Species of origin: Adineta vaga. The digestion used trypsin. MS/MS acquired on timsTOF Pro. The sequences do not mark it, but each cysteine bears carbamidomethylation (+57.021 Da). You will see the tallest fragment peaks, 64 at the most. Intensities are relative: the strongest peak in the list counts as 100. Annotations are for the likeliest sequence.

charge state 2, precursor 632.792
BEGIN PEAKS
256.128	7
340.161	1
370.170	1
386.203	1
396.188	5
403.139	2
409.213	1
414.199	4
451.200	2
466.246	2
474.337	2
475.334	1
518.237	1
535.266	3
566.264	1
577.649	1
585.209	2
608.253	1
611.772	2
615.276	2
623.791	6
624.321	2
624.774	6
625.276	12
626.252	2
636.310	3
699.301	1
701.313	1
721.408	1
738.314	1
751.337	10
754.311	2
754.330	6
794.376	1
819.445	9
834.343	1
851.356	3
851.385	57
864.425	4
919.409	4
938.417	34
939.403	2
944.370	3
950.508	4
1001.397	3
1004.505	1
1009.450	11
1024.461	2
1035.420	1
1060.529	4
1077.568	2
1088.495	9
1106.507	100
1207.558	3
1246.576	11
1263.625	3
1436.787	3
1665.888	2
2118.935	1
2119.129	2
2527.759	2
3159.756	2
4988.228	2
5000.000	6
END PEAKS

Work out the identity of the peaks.
y4	466.246
y6 +QC	754.330
y7 +P	851.385
y8 +S	938.417
y9 +A	1009.450
y10 +P	1106.507
y11 +T	1207.558
b3 +GTP	256.128
b5 +AS	414.199
y5-H2O	608.253
y10-H2O	1088.495
b5-H2O	396.188
a5	386.203
parent-H2O++	623.791

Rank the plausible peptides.
1. GTPASPQCGFSR (99%)

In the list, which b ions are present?
b3 and b5.

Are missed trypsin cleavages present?
No.

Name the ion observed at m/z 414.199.
What appears at m/z 414.199 is b5, namely the first 5 residues (GTPAS), charge 1+.